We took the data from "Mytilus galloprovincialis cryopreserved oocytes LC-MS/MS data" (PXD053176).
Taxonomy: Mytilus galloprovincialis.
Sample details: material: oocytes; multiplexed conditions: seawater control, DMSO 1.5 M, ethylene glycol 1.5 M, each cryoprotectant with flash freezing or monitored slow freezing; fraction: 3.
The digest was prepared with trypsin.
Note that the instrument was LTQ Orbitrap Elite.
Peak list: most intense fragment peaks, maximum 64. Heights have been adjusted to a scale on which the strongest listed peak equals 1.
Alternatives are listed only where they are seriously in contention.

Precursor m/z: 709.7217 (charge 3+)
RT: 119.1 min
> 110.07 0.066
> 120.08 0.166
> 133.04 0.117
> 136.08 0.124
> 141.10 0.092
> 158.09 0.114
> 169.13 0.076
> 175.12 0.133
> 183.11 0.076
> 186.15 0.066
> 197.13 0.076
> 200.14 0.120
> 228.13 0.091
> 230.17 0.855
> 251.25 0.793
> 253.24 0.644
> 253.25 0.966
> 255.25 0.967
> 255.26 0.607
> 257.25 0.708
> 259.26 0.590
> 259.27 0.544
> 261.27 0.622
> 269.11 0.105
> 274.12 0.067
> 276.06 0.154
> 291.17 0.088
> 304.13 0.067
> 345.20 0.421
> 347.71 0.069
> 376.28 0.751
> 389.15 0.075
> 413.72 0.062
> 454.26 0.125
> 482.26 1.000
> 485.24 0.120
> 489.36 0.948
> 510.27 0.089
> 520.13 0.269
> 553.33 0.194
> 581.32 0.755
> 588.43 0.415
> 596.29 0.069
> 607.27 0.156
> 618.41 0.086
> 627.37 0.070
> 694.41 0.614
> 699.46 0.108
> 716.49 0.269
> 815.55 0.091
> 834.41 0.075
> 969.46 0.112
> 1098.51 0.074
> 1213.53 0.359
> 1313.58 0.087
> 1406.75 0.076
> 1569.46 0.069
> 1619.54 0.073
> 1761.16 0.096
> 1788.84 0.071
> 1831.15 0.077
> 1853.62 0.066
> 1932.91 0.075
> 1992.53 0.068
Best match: [+229.1629]-DHVLC[+57.0215]DEDVVQVIK[+229.1629]
Probability correct: 99%
Other possibilities: none in contention
Modifications: a TMT 6/10/11-plex tag on the N-terminus, carbamidomethylation on C5 and a TMT 6/10/11-plex tag on K14 | Molecular formula: C87[13C]8H157N21[15N]2O29S | Theoretical neutral mass: 2126.1447 Da | Precursor error: -0.7 ppm | Matched intensity: 47% | Backbone bonds with an ion: 12 of 13 | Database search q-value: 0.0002 | Neutral mass: 2126.143 Da
Fragment matches: 110.07 -> imm. H; 133.04 -> imm. C(cam); 230.17 -> intact tag; 291.17 -> b3^2; 345.20 -> b1; 347.71 -> b4^2; 376.28 -> y1; 389.15 -> internal LC[+57.0215]D; 454.26 -> a2; 482.26 -> b2; 485.24 -> b6^2; 489.36 -> y2; 520.13 -> internal C[+57.0215]DED; 553.33 -> a3; 581.32 -> b3; 588.43 -> y3; 607.27 -> b8^2; 694.41 -> b4; 699.46 -> y4-NH3; 716.49 -> y4; 815.55 -> y5; 969.46 -> b6; 1098.51 -> b7; 1213.53 -> b8